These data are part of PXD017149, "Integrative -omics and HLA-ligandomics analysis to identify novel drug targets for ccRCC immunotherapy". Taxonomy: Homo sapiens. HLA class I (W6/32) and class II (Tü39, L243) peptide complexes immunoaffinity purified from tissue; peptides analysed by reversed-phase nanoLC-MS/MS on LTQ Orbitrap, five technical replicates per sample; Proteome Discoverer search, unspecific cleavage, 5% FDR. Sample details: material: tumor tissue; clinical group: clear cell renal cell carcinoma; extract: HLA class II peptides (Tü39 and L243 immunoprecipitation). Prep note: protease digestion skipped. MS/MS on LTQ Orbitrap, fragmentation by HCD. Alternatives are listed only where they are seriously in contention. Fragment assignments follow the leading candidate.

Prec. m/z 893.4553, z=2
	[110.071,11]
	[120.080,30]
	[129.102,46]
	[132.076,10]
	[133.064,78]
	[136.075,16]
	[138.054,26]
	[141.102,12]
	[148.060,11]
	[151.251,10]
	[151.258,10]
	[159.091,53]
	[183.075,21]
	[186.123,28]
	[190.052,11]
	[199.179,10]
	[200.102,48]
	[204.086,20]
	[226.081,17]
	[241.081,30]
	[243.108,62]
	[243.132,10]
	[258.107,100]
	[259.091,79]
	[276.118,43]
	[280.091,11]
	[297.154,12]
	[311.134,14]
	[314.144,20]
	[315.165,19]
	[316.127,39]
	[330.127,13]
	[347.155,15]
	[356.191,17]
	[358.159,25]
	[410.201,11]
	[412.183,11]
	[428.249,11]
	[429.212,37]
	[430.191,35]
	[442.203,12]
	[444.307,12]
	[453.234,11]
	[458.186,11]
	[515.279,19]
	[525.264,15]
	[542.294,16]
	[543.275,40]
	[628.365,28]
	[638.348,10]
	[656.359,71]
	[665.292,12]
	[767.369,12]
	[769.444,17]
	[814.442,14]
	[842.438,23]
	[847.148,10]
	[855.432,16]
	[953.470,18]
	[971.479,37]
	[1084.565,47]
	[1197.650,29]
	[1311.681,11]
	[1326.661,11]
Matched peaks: 148.060 -> y1 +E; 276.118 -> y2 +Q; 347.155 -> y3 +A; 186.123 -> b2 +GK; 315.165 -> b3 +E; 430.191 -> b4 +D; 543.275 -> b5 +L; 656.359 -> b6 +I; 842.438 -> b7 +W; 971.479 -> b8 +E; 1084.565 -> b9 +L; 1197.650 -> b10 +L; 1311.681 -> b11 +N; 258.107 -> y2-H2O; 259.091 -> y2-NH3; 330.127 -> y3-NH3; 458.186 -> y4-NH3; 297.154 -> b3-H2O; 412.183 -> b4-H2O; 525.264 -> b5-H2O; 638.348 -> b6-H2O; 953.470 -> b8-H2O; 515.279 -> a5; 628.365 -> a6; 814.442 -> a7; 200.102 -> internal QA; 243.108 -> internal NQ; 243.132 -> internal EL; 314.144 -> internal NQA; 316.127 -> internal WE; 356.191 -> internal LNQ; 358.159 -> internal EDL; 429.212 -> internal IWE; 442.203 -> internal NQAQ; 542.294 -> internal LIWE; 159.091 -> Imm-W
Interpretation: GKEDLIWELLNQAQE
P(correct): 99%
PTMs: none
Elemental formula: C79H124N20O27
Precursor mass error: +0.9 ppm
Bonds covered: 13 of 14
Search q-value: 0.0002
Protein match: Serotransferrin (TF, P02787)
Residues: 277-291